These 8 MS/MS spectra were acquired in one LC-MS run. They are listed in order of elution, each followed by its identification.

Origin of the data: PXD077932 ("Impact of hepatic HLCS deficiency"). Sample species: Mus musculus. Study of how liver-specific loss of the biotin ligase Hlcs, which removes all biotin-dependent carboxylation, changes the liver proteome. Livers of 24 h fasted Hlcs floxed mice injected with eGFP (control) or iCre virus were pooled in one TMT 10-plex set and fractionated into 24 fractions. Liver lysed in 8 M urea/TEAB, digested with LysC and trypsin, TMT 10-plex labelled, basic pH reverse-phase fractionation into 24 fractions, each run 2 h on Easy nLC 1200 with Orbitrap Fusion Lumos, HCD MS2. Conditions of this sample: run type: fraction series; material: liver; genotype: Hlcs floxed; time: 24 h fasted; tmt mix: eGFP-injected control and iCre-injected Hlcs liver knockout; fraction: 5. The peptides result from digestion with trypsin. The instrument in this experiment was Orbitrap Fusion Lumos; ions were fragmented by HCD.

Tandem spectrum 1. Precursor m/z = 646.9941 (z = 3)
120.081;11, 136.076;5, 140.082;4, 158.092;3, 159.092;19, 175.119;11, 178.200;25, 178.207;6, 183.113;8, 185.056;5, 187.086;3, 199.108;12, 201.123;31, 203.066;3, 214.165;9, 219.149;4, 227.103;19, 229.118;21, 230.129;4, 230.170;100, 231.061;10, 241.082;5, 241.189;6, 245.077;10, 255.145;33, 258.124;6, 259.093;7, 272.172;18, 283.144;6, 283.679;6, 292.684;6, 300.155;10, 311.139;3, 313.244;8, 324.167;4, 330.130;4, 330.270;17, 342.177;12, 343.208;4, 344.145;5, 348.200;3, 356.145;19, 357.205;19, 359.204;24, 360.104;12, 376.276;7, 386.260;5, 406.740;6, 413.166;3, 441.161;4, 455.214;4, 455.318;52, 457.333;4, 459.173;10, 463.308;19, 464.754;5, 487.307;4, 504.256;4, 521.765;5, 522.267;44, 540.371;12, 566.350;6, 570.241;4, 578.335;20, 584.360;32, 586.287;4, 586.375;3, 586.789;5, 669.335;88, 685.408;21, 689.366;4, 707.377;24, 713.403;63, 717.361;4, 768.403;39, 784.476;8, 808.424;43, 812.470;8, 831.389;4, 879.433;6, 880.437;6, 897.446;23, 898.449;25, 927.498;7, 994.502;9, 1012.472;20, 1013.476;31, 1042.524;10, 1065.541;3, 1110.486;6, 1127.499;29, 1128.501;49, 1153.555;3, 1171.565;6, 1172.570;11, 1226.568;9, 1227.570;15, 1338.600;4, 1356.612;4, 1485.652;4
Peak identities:
mz,ion
175.119,y(1) +R
272.172,y(2) +P
359.204,y(3) +S
522.267,y(4) +Y
669.335,y(5) +F
768.403,y(6) +V
897.446,y(7) +E
1012.472,y(8) +D
1127.499,y(9) +D
1226.568,y(10) +V
455.318,b(2) +K(+229.16)P
584.360,b(3) +E
292.684,b(3) 2+
713.403,b(4) +E
357.205,b(4) 2+
812.470,b(5) +V
406.740,b(5) 2+
927.498,b(6) +D
1042.524,b(7) +D
521.765,b(7) 2+
1171.565,b(8) +E
586.287,b(8) 2+
158.092,y(1)-NH3
255.145,y(2)-NH3
342.177,y(3)-NH3
504.256,y(4)-H2O
879.433,y(7)-H2O
566.350,b(3)-H2O
283.679,b(3)-H2O 2+
348.200,b(4)-H2O 2+
1153.555,b(8)-H2O
330.270,a(1)
685.408,a(4)
784.476,a(5)
199.108,int. PE-CO
201.123,int. EV-CO
203.066,int. DD-CO
227.103,int. PE
229.118,int. EV
231.061,int. DD
241.082,int. EE-H2O
245.077,int. DE
259.093,int. EE
283.144,int. FY-CO
311.139,int. FY
330.130,int. VDD
344.145,int. EVD
356.145,int. PEE
360.104,int. DDE
455.214,int. PEEV
459.173,int. EVDD
570.241,int. PEEVD
120.081,imm F
136.076,imm Y
230.170,cleaved tag
586.789,b(8) 2+ M+1
880.437,y(7)-H2O M+1
898.449,y(7) M+1
Rank 1: K(+229.16)PEEVDDEVFYSPR (confidence 0.99)
Calculated mass: 1937.9574 Da
Bond coverage: 12 of 13
From protein: Ornithine transcarbamylase, mitochondrial (Otc, P11725)
Protein positions: 307-320
Precursor neutral mass: 1937.960 Da

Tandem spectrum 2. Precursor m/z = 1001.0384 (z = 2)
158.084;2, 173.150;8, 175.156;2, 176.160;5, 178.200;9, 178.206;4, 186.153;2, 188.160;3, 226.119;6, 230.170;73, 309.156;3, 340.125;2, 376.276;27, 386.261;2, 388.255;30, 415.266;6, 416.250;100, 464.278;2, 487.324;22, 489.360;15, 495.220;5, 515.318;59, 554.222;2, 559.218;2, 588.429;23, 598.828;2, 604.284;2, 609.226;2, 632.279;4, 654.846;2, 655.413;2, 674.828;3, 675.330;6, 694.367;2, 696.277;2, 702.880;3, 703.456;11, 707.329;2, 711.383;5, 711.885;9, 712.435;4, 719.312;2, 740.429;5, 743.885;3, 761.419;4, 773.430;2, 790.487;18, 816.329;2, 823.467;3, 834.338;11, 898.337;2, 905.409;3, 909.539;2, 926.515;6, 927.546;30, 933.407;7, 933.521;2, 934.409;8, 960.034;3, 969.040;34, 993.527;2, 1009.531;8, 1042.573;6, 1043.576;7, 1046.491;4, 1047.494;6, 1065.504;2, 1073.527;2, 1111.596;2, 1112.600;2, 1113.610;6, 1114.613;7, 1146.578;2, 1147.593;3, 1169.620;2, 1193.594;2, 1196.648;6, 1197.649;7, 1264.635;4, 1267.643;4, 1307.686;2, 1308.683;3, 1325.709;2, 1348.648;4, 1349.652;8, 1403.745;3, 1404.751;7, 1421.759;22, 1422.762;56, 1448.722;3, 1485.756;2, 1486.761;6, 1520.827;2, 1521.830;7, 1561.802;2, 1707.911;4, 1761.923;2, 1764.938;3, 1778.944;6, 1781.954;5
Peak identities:
mz,ion
376.276,y(1) +K(+229.16)
489.360,y(2) +L
588.429,y(3) +V
703.456,y(4) +D
790.487,y(5) +S
927.546,y(6) +H
464.278,y(6) 2+
1042.573,y(7) +D
1113.610,y(8) +A
1485.756,y(11) +PQM(+15.99)
416.250,b(1) +(+229.16)-W
515.318,b(2) +V
740.429,b(4) +PQ
1073.527,b(7) +M(+15.99)AD
909.539,y(6)-H2O
1196.648,y(9)-CH4SO
1421.759,y(11)-CH4SO
1520.827,y(12)-CH4SO
823.467,b(5)-CH4SO
1009.531,b(7)-CH4SO
1348.648,b(10)-CH4SO
388.255,a(1)
487.324,a(2)
712.435,a(4)
226.119,int. PQ
340.125,int. DHS
559.218,int. PQM(+15.99)AD
696.277,int. PQM(+15.99)ADH
230.170,cleaved tag
1043.576,y(7) M+1
1114.613,y(8) M+1
1197.649,y(9)-CH4SO M+1
1349.652,b(10)-CH4SO M+1
1422.762,y(11)-CH4SO M+1
1486.761,y(11) M+1
1521.830,y(12)-CH4SO M+1
Rank 1: (+229.16)-WVPQM(+15.99)ADHSDVLK(+229.16) picked at isotope +1 (confidence 0.99)
Calculated mass: 1999.0603 Da
Bond coverage: 11 of 12
From protein: Hydroxymethylglutaryl-CoA lyase, mitochondrial (Hmgcl, P38060)
Protein positions: 81-93
Precursor neutral mass: 2000.062 Da (M+1 peak)

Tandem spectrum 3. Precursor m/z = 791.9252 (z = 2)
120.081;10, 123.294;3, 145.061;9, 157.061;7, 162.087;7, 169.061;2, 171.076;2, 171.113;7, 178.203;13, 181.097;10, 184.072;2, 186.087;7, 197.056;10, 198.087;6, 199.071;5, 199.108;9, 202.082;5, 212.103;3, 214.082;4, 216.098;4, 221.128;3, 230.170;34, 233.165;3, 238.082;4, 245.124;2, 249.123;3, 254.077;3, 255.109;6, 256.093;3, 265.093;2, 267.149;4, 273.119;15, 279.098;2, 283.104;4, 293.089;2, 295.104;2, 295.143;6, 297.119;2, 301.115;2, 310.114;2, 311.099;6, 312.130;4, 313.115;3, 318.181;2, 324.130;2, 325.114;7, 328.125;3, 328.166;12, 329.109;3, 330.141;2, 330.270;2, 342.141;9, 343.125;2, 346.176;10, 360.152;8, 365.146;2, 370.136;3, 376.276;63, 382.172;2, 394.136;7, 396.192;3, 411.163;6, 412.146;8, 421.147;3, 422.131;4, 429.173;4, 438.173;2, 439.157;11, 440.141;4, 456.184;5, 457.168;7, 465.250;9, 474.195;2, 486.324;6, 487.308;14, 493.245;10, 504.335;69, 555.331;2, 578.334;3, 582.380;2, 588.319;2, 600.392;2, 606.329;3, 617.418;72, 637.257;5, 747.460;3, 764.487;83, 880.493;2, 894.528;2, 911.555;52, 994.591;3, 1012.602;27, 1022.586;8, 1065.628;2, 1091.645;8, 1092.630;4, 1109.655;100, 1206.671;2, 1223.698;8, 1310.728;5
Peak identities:
mz,ion
376.276,y(1) +K(+229.16)
504.335,y(2) +Q
617.418,y(3) +L
764.487,y(4) +F
911.555,y(5) +F
1012.602,y(6) +T
1109.655,y(7) +P
555.331,y(7) 2+
1223.698,y(8) +N
1310.728,y(9) +S
145.061,b(2) +SG
273.119,b(3) +Q
360.152,b(4) +S
474.195,b(5) +N
486.324,y(2)-H2O
487.308,y(2)-NH3
600.392,y(3)-NH3
747.460,y(4)-NH3
894.528,y(5)-NH3
994.591,y(6)-H2O
1091.645,y(7)-H2O
1092.630,y(7)-NH3
1206.671,y(8)-NH3
255.109,b(3)-H2O
256.093,b(3)-NH3
342.141,b(4)-H2O
343.125,b(4)-NH3
456.184,b(5)-H2O
457.168,b(5)-NH3
245.124,a(3)
171.113,int. PT-CO
181.097,int. PT-H2O
184.072,int. SN-H2O
186.087,int. GQ
198.087,int. QS-H2O
199.108,int. PT
202.082,int. SN
212.103,int. NP
216.098,int. QS
221.128,int. TF-CO
249.123,int. TF
267.149,int. FF-CO
295.143,int. FF
312.130,int. QSN-H2O
328.166,int. PTF-H2O
330.141,int. QSN
346.176,int. PTF
396.192,int. TFF
493.245,int. PTFF
606.329,int. PTFFL
120.081,imm F
230.170,cleaved tag
Rank 1: SGQSNPTFFLQK(+229.16) (confidence 0.99)
Calculated mass: 1581.8354 Da
Bond coverage: 10 of 11
Precursor neutral mass: 1581.836 Da

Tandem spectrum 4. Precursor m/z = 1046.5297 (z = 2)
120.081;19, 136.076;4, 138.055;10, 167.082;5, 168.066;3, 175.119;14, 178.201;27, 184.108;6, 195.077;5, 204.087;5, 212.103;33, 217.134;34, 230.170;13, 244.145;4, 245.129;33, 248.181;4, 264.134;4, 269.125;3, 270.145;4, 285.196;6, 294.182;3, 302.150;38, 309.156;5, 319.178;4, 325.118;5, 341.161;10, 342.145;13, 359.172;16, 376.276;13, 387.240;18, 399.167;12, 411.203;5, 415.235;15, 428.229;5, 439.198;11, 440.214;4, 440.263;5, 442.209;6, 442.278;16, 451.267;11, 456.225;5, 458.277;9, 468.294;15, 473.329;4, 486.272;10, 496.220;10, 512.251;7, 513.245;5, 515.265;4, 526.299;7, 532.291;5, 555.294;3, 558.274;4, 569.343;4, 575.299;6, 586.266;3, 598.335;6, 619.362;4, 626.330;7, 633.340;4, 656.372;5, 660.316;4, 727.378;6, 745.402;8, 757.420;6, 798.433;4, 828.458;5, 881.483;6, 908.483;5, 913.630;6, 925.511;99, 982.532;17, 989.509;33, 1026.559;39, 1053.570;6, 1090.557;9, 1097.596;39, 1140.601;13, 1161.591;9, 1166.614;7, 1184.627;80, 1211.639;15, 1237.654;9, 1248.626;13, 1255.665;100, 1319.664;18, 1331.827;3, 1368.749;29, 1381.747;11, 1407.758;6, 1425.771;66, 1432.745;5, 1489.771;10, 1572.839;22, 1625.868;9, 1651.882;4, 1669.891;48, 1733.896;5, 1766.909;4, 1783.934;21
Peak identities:
mz,ion
175.119,y(1) +R
532.291,y(4) +PM(+15.99)I
633.340,y(5) +T
989.509,y(9)
1090.557,y(10) +T
1161.591,y(11) +A
1248.626,y(12) +S
1319.664,y(13) +A
1432.745,y(14) +L
1489.771,y(15) +G
1733.896,y(17) +PF
245.129,b(2) +FP
359.172,b(3) +N
456.225,b(4) +P
660.316,b(6) +FG
468.294,y(4)-CH4SO
515.265,y(4)-NH3
569.343,y(5)-CH4SO
656.372,y(6)-CH4SO
757.420,y(7)-CH4SO
828.458,y(8)-CH4SO
925.511,y(9)-CH4SO
1026.559,y(10)-CH4SO
1097.596,y(11)-CH4SO
1184.627,y(12)-CH4SO
1255.665,y(13)-CH4SO
1368.749,y(14)-CH4SO
1425.771,y(15)-CH4SO
1572.839,y(16)-CH4SO
1669.891,y(17)-CH4SO
1783.934,y(18)-CH4SO
341.161,b(3)-H2O
342.145,b(3)-NH3
439.198,b(4)-NH3
586.266,b(5)-NH3
217.134,a(2)
428.229,a(4)
270.145,int. ATP
302.150,int. PFG
309.156,int. PNP
415.235,int. PFGL
486.272,int. PFGLA
513.245,int. PNPFG
626.330,int. PNPFGL
120.081,imm F
Rank 1: FPNPFGLASATPATSTPM(+15.99)IR (confidence 0.95)
Calculated mass: 2091.0459 Da
Bond coverage: 13 of 19
From protein: Dihydropyrimidine dehydrogenase [NADP(+)] (Dpyd, Q8CHR6)
Protein positions: 542-561
Precursor neutral mass: 2091.045 Da

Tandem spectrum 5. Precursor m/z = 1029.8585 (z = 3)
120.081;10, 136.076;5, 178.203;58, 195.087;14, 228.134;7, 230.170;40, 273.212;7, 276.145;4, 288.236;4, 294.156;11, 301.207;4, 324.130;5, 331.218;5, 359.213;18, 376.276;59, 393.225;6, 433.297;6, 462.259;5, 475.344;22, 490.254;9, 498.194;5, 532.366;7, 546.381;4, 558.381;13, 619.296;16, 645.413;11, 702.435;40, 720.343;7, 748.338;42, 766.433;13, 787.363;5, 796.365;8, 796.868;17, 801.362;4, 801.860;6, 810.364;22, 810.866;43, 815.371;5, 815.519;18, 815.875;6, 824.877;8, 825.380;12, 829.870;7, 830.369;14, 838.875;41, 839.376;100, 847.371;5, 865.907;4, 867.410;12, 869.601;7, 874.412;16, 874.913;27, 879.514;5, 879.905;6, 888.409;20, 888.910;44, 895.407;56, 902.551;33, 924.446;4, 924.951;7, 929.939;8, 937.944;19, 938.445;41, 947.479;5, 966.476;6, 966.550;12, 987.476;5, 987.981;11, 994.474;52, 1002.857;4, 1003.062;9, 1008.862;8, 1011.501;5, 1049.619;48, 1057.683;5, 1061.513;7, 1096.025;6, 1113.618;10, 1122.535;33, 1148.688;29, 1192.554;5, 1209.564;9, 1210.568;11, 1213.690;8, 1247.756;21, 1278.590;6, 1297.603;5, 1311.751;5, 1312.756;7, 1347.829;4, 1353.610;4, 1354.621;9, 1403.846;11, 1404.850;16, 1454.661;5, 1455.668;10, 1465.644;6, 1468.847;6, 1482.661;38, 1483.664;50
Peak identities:
mz,ion
376.276,y(1) +K(+229.16)
475.344,y(2) +V
766.433,y(5) +GSM(+15.99)
879.514,y(6) +L
966.550,y(7) +S
1113.618,y(8) +F
1311.751,y(10) +VV
359.213,b(1) +(+229.16)-E
490.254,b(2) +M
619.296,b(3) +E
748.338,b(4) +E
895.407,b(5) +F
994.474,b(6) +V
1122.535,b(7) +Q
1209.564,b(8) +S
1353.610,b(10) +SG
1482.661,b(11) +E
810.364,b(12) 2+ +H
838.875,b(13) 2+ +G
888.409,b(14) 2+ +V
937.944,b(15) 2+ +V
987.476,b(16) 2+ +V
558.381,y(3)-CH4SO
645.413,y(4)-CH4SO
702.435,y(5)-CH4SO
815.519,y(6)-CH4SO
902.551,y(7)-CH4SO
1049.619,y(8)-CH4SO
1148.688,y(9)-CH4SO
1247.756,y(10)-CH4SO
1403.846,y(12)-CH4SO
1278.590,b(9)-H2O
1465.644,b(11)-NH3
801.362,b(12)-H2O 2+
829.870,b(13)-H2O 2+
830.369,b(13)-NH3 2+
1297.603,b(22)-H2O 2+
331.218,a(1)
462.259,a(2)
720.343,a(4)
867.410,a(5)
966.476,a(6)
1454.661,a(11)
294.156,int. HGV
324.130,int. GEH
393.225,int. HGVV
120.081,imm F
230.170,cleaved tag
801.860,b(12)-H2O 2+ M+1
810.866,b(12) 2+ M+1
839.376,b(13) 2+ M+1
888.910,b(14) 2+ M+1
938.445,b(15) 2+ M+1
987.981,b(16) 2+ M+1
1210.568,b(8) M+1
1312.756,y(10) M+1
1354.621,b(10) M+1
1404.850,y(12)-CH4SO M+1
1455.668,a(11) M+1
1483.664,b(11) M+1
Rank 1: (+229.16)-EMEEFVQSSGEHGVVVFSLGSM(+15.99)VK(+229.16) picked at isotope +1 (confidence 0.99)
Calculated mass: 3085.5506 Da
Bond coverage: 20 of 23
Precursor neutral mass: 3086.554 Da (M+1 peak)

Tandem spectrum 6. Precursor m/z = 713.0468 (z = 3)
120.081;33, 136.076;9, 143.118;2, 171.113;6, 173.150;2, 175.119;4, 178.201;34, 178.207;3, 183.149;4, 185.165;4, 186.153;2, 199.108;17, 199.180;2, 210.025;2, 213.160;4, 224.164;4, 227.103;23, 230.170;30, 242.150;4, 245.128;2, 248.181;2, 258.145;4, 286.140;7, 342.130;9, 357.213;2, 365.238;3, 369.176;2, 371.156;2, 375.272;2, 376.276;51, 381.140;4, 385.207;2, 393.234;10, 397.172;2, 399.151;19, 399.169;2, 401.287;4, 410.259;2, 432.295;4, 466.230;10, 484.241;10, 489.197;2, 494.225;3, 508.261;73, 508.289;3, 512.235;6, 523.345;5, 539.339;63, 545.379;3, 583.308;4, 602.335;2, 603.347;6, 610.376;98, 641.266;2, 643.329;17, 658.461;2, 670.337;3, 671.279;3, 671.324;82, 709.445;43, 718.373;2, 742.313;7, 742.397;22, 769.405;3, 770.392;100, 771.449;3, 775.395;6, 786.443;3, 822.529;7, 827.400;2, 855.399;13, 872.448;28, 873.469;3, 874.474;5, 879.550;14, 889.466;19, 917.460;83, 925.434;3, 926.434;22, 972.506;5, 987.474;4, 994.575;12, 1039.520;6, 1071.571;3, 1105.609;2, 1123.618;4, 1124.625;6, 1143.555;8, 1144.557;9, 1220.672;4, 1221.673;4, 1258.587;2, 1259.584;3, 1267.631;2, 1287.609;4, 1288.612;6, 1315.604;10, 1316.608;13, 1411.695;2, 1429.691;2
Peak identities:
mz,ion
376.276,y(1) +K(+229.16)
539.339,y(2) +Y
610.376,y(3) +A
709.445,y(4) +V
822.529,y(5) +L
879.550,y(6) +G
994.575,y(7) +N(+0.98)
1123.618,y(8) +E
1220.672,y(9) +P
393.234,b(1) +(+229.16)-Y
508.261,b(2) +D
671.324,b(3) +Y
770.392,b(4) +V
917.460,b(5) +F
1143.555,b(7) +PE
1258.587,b(8) +N(+0.98)
1315.604,b(9) +G
1105.609,y(8)-H2O
365.238,a(1)
643.329,a(3)
742.397,a(4)
889.466,a(5)
1287.609,a(9)
143.118,int. GL-CO
171.113,int. GL
185.165,int. LV-CO
199.108,int. PE-CO
213.160,int. LV
227.103,int. PE
245.128,int. FP
286.140,int. N(+0.98)GL
342.130,int. PEN(+0.98)
385.207,int. N(+0.98)GLV
399.151,int. PEN(+0.98)G
489.197,int. FPEN(+0.98)
512.235,int. PEN(+0.98)GL
120.081,imm F
136.076,imm Y
230.170,cleaved tag
1144.557,b(7) M+1
1221.673,y(9) M+1
1259.584,b(8) M+1
1288.612,a(9) M+1
1316.608,b(9) M+1
Rank 1: (+229.16)-YDYVFPEN(+0.98)GLVAYK(+229.16) (confidence 0.99)
Calculated mass: 2136.1185 Da
Bond coverage: 13 of 13
From protein: Phosphomannomutase 2 (Pmm2, Q9Z2M7)
Protein positions: 60-73
Precursor neutral mass: 2136.119 Da

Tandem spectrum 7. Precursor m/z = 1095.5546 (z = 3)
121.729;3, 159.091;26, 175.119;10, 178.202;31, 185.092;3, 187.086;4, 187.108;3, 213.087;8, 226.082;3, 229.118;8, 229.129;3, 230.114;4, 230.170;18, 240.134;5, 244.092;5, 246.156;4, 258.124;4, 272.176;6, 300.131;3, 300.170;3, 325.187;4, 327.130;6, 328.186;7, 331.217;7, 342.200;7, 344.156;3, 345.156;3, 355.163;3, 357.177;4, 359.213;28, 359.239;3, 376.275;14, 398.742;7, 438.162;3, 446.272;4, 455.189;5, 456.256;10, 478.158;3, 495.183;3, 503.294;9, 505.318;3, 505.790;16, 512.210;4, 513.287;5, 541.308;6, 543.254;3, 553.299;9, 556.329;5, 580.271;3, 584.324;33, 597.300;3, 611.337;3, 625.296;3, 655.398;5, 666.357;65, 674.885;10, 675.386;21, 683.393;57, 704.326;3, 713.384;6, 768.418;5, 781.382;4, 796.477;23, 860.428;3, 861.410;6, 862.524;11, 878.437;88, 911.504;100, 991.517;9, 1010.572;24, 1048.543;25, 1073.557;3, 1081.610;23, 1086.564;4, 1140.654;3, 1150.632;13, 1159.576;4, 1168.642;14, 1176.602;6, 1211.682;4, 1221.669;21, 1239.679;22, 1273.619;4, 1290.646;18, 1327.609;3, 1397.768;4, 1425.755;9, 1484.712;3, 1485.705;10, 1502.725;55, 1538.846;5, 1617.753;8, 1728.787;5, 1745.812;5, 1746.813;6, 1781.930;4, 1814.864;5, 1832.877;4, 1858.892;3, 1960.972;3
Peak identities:
mz,ion
175.119,y(1) +R
246.156,y(2) +A
359.239,y(3) +L
446.272,y(4) +S
503.294,y(5) +G
666.357,y(6) +Y
781.382,y(7) +D
878.437,y(8) +P
991.517,y(9) +L
1048.543,y(10) +G
1176.602,y(11) +Q
1290.646,y(12) +N
1502.725,y(14) +PD
1617.753,y(15) +D
1745.812,y(16) +Q
1858.892,y(17) +L
359.213,b(1) +(+229.16)-E
513.287,b(3) +PG
584.324,b(4) +A
683.393,b(5) +V
796.477,b(6) +L
911.504,b(7) +D
1010.572,b(8) +V
1081.610,b(9) +A
1168.642,b(10) +S
1239.679,b(11) +A
1425.755,b(12) +W
1538.846,b(13) +L
1781.930,b(15) +QD
229.129,y(2)-NH3
860.428,y(8)-H2O
861.410,y(8)-NH3
1159.576,y(11)-NH3
1273.619,y(12)-NH3
1484.712,y(14)-H2O
1485.705,y(14)-NH3
1728.787,y(16)-NH3
1150.632,b(10)-H2O
1221.669,b(11)-H2O
331.217,a(1)
556.329,a(4)
655.398,a(5)
1140.654,a(10)
1211.682,a(11)
1397.768,a(12)
185.092,int. DP-CO
213.087,int. DP
229.118,int. LD
230.114,int. ASA
244.092,int. QD
258.124,int. AW
272.176,int. WL-CO
300.131,int. NQG
300.170,int. WL
325.187,int. PGAV
327.130,int. PDN
328.186,int. VLD
345.156,int. SAW
357.177,int. LQD
455.189,int. PDNQ
512.210,int. PDNQG
543.254,int. WLQD
553.299,int. PGAVLD
625.296,int. PDNQGL
159.091,imm W
230.170,cleaved tag
1746.813,y(16) M+1
Rank 1: (+229.16)-EPGAVLDVASAWLQDPDNQGLPDYGSLAR picked at isotope +1 (confidence 0.99)
Calculated mass: 3282.6360 Da
Bond coverage: 26 of 28
From protein: Peroxisome assembly protein 26 (Pex26, Q8BGI5)
Protein positions: 129-157
Precursor neutral mass: 3283.642 Da (M+1 peak)

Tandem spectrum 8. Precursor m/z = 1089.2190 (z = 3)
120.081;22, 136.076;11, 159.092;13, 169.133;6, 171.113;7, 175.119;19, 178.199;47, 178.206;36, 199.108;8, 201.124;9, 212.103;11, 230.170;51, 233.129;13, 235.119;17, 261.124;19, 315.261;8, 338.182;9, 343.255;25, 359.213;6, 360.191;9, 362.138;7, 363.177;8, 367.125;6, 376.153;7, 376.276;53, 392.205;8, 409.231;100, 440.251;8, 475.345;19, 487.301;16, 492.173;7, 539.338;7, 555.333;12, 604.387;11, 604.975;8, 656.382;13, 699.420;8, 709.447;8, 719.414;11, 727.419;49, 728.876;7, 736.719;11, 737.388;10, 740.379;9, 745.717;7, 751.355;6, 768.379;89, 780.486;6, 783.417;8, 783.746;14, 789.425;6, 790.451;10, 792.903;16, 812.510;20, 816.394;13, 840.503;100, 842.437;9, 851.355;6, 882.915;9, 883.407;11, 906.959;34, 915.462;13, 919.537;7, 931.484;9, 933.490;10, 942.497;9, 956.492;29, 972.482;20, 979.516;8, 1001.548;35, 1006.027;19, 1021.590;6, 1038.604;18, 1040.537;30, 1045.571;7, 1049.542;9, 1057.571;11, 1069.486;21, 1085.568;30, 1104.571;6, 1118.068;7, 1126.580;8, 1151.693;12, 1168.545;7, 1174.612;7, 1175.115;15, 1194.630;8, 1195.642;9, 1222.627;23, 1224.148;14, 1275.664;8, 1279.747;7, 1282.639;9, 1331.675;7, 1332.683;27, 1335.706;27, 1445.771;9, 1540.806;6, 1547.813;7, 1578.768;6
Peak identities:
mz,ion
175.119,y(1) +R
409.231,y(3) +PH
768.379,y(6) +PFD
883.407,y(7) +D
1069.486,y(8) +W
1168.545,y(9) +V
343.255,b(1) +(+229.16)-L
555.333,b(3) +PD
656.382,b(4) +T
727.419,b(5) +A
840.503,b(6) +L
1038.604,b(8) +PT
1151.693,b(9) +L
1279.747,b(10) +Q
392.205,y(3)-NH3
751.355,y(6)-NH3
1578.768,y(13)-CH4SO
315.261,a(1)
699.420,a(5)
812.510,a(6)
362.138,int. VM(+15.99)D
376.153,int. M(+15.99)DL
440.251,int. PTLQ
120.081,imm F
159.092,imm W
230.170,cleaved tag
Rank 1: (+229.16)-LPDTALPTLQN(+0.98)GTAVM(+15.99)DLVWDPFDPHR (confidence 0.90)
Calculated mass: 3264.6328 Da
Bond coverage: 14 of 26
From protein: Coronin-7 (Coro7, Q9D2V7)
Protein positions: 530-556
Precursor neutral mass: 3264.635 Da